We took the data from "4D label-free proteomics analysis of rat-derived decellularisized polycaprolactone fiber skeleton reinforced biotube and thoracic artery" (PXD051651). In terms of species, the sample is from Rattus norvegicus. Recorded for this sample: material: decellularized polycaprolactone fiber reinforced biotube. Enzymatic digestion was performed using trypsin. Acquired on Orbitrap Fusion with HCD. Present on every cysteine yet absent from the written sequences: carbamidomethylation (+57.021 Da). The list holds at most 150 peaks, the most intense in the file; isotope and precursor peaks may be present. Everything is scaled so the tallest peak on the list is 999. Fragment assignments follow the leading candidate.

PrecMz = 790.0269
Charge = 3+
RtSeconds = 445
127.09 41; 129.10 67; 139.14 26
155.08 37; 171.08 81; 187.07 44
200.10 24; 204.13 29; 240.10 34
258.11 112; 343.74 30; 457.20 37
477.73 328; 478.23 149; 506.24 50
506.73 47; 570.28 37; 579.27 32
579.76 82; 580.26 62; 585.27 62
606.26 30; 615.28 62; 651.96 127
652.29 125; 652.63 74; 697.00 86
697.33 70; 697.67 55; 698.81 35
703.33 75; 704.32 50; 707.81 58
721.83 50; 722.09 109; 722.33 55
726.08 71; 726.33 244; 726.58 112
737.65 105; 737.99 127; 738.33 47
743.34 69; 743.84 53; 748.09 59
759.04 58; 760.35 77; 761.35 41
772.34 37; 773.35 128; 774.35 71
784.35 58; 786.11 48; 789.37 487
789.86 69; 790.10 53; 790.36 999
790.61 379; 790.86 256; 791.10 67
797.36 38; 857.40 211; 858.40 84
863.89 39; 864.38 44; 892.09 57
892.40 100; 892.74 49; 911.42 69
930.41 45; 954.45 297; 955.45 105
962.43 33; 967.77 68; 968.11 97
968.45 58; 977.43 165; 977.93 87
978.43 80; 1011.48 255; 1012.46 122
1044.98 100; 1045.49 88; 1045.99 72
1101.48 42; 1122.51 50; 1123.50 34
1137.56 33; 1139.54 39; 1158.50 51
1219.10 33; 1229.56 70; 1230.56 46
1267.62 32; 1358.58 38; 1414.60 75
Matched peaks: 204.13 y2 +GK, 606.26 y6, 703.33 y7 +P, 760.35 y8 +G, 857.40 y9 +P, 954.45 y10 +P, 477.73 y10(2+), 1011.48 y11 +G, 506.24 y11(2+), 1139.54 y12 +Q, 570.28 y12(2+), 1267.62 y14 +GA, 1012.46 y22(2+), 187.07 b2 +GE, 773.35 b8, 1101.48 b12, 1158.50 b13 +G, 579.76 b13(2+), 1229.56 b14 +A, 615.28 b14(2+), 1414.60 b16 +QG, 707.81 b16(2+), 129.10 y1-18, 1122.51 y12-17, 704.32 y16-18(2+), 698.81 b16-18(2+), 784.35 p-17(3+), 127.09 int. GP-28, 155.08 int. GP, 171.08 int. P(ox)G, 240.10 int. P(ox)GS-18, 258.11 int. P(ox)GS, 457.20 int. P(ox)GSAGA, 478.23 y10(2+) M+1, 580.26 b13(2+) M+1, 761.35 y8 M+1, 774.35 b8 M+1, 858.40 y9 M+1, 955.45 y10 M+1, 1123.50 y12-17 M+1, 1230.56 b14 M+1
Peptide: GETGNKGEP(ox)GSAGAQGPPGPSGEEGK
ID confidence: medium
Neutral mass: 2367.059 Da